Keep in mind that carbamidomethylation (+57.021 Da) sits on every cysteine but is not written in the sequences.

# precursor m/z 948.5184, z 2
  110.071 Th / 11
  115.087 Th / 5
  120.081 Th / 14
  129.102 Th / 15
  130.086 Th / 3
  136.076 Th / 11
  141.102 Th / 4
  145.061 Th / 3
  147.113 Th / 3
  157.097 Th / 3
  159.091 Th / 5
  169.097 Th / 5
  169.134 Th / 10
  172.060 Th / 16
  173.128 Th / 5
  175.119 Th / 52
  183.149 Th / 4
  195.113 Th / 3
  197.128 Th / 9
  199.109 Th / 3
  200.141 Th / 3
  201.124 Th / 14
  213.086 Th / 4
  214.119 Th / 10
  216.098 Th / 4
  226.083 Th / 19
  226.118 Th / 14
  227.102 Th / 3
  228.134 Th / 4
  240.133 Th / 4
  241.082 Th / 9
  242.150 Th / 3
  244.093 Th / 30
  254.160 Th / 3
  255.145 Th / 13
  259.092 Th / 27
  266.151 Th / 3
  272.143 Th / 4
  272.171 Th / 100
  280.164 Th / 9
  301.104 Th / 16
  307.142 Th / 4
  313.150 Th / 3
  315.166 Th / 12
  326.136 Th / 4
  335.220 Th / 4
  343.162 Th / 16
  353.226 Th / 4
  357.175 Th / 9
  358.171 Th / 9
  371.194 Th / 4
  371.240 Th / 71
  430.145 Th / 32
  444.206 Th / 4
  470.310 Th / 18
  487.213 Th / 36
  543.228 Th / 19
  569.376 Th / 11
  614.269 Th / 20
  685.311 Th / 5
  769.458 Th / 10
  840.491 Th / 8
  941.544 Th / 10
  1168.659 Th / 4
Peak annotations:
272.171 → y2
371.240 → y3
175.119 → y1
487.213 → b4
244.093 → int(NE)
226.083 → int(NE-H2O)
470.310 → y4
343.162 → int(VNE)
226.118 → b2-H2O
255.145 → y2-NH3
569.376 → y5
169.134 → int(VP-CO)
769.458 → y7
214.119 → int(VN)
941.544 → y9
197.128 → int(VP)
357.175 → int(NEL)
358.171 → b3
840.491 → y8
228.134 → int(NL)
1168.659 → y11
216.098 → int(NE-CO)
371.194 → int(ELQ)
200.141 → int(NL-CO)
145.061 → b1
242.150 → int(LQ)
254.160 → y2-H2O
Proposed peptides:
- [Carbamyl]-TVNELQNLTAAEVVVPR, probability 0.90
Mods: carbamylation on the N-terminus | Precursor mass error: +5.8 ppm | Share of listed intensity explained: 61% | Bonds covered: 12 of 16 | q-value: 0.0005 | Protein's organism: Homo sapiens | Precursor neutral mass: 1895.022 Da | Residues whose order the peaks leave open: V2-N3, L5-Q6, N7-L8, A11-E12

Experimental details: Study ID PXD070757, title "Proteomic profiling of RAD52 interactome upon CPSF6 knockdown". The sample was sourced from Homo sapiens. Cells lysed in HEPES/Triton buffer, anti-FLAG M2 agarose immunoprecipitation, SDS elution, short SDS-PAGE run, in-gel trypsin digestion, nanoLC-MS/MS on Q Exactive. Sample details: strain: HEK293T; material: cells; treatment: RAD52-FLAG bait; extract: anti-FLAG immunoprecipitation. Enzyme: trypsin. Fragmentation: HCD; instrument: Q Exactive.